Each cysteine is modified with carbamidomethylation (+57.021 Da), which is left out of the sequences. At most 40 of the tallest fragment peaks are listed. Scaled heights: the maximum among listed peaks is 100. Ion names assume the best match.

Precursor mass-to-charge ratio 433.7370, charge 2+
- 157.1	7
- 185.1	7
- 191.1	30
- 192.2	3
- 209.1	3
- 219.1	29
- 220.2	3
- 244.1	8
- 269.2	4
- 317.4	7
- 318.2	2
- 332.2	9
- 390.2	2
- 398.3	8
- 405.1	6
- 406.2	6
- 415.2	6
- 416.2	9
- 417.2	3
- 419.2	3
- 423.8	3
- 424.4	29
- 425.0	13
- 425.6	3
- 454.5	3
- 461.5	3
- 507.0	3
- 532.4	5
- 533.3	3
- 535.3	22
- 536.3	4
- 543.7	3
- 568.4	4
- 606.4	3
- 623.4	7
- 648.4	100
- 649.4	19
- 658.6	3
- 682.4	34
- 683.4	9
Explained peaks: 191.1 (a2), 219.1 (b2), 332.2 (b3), 398.3 (y7++), 406.2 (y4), 425.0 (precursor-H2O++), 535.3 (y5), 536.3 (y5 iso1), 648.4 (y6), 649.4 (y6 iso1)
Proposed peptides:
* AFLETASK, probability 95%
Modifications: none
Formula: C39H63N9O13
Monoisotopic mass: 865.4545 Da
Share of listed intensity explained: 56%
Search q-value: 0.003
Taxon: Myxococcus xanthus
Observed mass: 865.459 Da

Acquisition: The specimen is from Myxococcus xanthus DK 1622. The sample: strain: DK1622; material: colony cells from interaction zone; medium: CTT agar (1.5%); pairing: wild type with wild type (non-boundary); genotype: wild type. The peptides result from digestion with trypsin. Spectra were acquired by CID fragmentation; the instrument was LTQ Orbitrap Velos. Fragments were measured at unit resolution, so match them within 0.5 m/z.